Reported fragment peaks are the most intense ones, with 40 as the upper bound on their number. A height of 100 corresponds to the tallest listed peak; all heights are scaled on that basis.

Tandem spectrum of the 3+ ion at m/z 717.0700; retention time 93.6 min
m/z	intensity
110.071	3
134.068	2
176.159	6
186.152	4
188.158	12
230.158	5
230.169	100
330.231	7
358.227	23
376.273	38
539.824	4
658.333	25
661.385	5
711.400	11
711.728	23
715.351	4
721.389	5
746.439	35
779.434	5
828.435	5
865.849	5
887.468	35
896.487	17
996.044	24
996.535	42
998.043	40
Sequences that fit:
* (tmt)-QGQDGLSGVK(tmt)ETDK(tmt) (confidence 0.99)
Modifications: a TMT 6/10/11-plex tag on the N-terminus, a TMT 6/10/11-plex tag on K10 and a TMT 6/10/11-plex tag on K14; Formula: C83[13C]12H160N21[15N]3O31; Monoisotopic mass: 2148.1995 Da; Mass error: -5.3 ppm; Matched intensity: 66%; Bonds covered: 8 of 13; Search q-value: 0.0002; Protein match: Endoplasmic reticulum resident protein 29 (Erp29, P52555); Protein positions: 183-196; Species: Rattus norvegicus
Assignments:
y(1) 376.273
y(4) 721.389
y(5)(2+) 539.824
y(8)(2+) 661.385
y(10)(2+) 746.439
y(13)(2+) 896.487
b(1) 358.227
b(4) 658.333
b(5) 715.351
b(6) 828.435
b(11)(2+) 779.434
b(13)(2+) 887.468
a(1) 330.231
parent-NH3(3+) 711.400
cleaved tag 230.169

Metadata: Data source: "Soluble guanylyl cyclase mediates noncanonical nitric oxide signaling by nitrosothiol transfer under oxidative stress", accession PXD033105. Organisms in this study: Mus musculus and Rattus norvegicus. The study asks how soluble guanylyl cyclase (GC1) alpha subunit transfers nitrosothiols to other proteins (transnitrosation) under oxidative stress, including to oxidized thioredoxin 1 and RhoA. Cysteine S-nitrosation targets were identified by TMT-labelled quantitative proteomics with biotin-switch enrichment of modified peptides. Protease used: trypsin. The measurements were made on Q Exactive HF.